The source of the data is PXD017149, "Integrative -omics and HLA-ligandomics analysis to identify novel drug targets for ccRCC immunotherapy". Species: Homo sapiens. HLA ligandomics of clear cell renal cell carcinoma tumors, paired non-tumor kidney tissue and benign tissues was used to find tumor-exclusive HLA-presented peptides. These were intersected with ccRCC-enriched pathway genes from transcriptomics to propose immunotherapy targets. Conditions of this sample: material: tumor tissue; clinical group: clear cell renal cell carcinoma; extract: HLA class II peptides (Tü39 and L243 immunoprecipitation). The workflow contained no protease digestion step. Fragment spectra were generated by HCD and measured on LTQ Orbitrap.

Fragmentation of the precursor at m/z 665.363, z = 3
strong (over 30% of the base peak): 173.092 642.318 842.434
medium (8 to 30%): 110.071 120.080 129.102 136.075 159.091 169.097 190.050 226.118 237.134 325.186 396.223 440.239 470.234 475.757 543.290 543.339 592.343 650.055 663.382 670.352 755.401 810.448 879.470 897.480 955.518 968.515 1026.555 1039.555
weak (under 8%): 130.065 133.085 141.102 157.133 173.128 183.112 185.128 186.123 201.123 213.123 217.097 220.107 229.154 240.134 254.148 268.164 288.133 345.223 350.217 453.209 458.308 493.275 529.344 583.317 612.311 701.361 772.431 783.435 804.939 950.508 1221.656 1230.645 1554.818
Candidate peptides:
1. APVPQVAFSAALSLPRSEPG - 99%
Modifications: none; Chemical formula: C90H144N24O27; Explained intensity: 68%; Cleavages seen: 13 of 19; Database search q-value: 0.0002; Source protein: EMILIN-1 (EMILIN1, Q9Y6C2); Species: Homo sapiens; Precursor neutral mass: 1993.067 Da; Order not shown by the fragments: A1-P2, P4-Q5, P15-E18, P19-G20
Fragment annotation: 173.092 (y2) | 642.318 (y6) | 755.401 (y7) | 842.434 (y8) | 955.518 (y9) | 1026.555 (y10) | 169.097 (b2) | 268.164 (b3) | 493.275 (b5) | 592.343 (b6) | 663.382 (b7) | 810.448 (b8) | 897.480 (b9) | 968.515 (b10) | 1039.555 (b11) | 879.470 (b9-H2O) | 950.508 (b10-H2O) | 1221.656 (b13-H2O) | 141.102 (a2) | 157.133 (int. AL-CO) | 173.128 (int. LS-CO) | 183.112 (int. LS-H2O) | 185.128 (int. AL) | 201.123 (int. LS) | 226.118 (int. PQ) | 325.186 (int. VPQ) | 396.223 (int. PQVA) | 470.234 (int. PRSE) | 543.290 (int. PQVAF) | 120.080 (imm(F))